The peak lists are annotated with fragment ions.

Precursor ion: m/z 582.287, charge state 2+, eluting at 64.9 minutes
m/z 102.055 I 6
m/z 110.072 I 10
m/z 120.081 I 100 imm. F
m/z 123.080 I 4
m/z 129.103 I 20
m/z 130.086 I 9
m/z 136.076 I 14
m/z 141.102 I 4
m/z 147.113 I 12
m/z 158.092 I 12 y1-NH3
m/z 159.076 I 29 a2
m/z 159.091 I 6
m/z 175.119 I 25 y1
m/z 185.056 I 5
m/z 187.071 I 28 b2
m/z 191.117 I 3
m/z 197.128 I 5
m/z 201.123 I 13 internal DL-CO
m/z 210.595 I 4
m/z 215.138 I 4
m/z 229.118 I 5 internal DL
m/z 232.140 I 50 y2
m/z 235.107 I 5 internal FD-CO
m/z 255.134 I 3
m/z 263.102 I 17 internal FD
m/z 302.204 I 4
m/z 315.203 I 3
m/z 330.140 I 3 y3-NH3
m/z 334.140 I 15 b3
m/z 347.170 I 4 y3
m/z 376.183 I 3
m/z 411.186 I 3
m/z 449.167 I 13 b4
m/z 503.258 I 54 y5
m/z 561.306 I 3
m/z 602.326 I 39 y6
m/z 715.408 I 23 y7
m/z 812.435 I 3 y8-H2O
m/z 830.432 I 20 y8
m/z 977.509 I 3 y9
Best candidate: DAFDLVGVDGR [99%]
Modified residues: none; Calculated mass: 1162.5619 Da; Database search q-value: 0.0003; Protein: Phosphoglycolate phosphatase (PGP_2, B7G5Q4); Protein's organism: Phaeodactylum tricornutum; Measured neutral mass: 1162.559 Da; Stretches of unproven order: D1-A2, G7-V8

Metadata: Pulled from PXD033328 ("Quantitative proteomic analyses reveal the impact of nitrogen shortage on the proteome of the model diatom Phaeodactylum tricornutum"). This one is from Phaeodactylum tricornutum. Sample details: strain: Pt1 CCMP2561; material: cells; time: 7 days. The digestion used trypsin. Acquisition: HCD on Q Exactive HF.